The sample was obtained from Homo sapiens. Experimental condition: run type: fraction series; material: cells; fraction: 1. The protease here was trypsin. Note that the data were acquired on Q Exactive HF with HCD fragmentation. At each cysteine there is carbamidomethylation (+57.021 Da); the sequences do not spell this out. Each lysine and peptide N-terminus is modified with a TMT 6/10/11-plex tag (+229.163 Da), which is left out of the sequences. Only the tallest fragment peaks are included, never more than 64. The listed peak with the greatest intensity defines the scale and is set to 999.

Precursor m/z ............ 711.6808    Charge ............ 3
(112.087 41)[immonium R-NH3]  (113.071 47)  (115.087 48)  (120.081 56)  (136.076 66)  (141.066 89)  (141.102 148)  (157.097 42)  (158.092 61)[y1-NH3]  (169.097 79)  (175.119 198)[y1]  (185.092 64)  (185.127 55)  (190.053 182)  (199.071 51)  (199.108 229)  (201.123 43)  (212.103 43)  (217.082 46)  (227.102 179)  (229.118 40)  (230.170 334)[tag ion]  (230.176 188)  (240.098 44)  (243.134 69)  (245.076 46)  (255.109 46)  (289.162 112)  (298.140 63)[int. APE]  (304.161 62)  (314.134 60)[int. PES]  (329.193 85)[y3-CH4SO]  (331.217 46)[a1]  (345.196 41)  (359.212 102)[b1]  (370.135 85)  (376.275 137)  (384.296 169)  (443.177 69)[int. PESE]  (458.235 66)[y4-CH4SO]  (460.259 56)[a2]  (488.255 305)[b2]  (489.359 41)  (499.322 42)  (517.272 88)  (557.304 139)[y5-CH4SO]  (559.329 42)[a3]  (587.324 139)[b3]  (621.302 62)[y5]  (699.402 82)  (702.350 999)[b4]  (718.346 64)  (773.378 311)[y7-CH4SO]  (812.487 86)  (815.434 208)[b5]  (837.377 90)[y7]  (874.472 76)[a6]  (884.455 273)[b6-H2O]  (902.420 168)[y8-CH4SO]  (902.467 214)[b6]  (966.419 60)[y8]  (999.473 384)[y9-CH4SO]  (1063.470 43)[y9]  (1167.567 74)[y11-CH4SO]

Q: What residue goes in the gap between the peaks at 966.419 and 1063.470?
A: Delta = 97.051; match: proline (P) (residue mass 97.053).

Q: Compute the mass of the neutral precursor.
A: Multiplying (m/z − 1.00728) by 3 gives a neutral mass of 2132.021 Da.

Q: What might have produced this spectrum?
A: {"EEVDLSPAPESEVEAM[Oxidation]R": "confident, 99%"}

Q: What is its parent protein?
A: Protein AAR2 homolog (AAR2, Q9Y312), residues 96 to 112.

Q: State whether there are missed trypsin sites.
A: Missed cleavages: none.

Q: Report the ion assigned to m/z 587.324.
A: The peak at m/z 587.324 is the ion b3, which here means the first 3 residues (EEV), charge 1+.

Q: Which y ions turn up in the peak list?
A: y1, y5, y7, y8 and y9.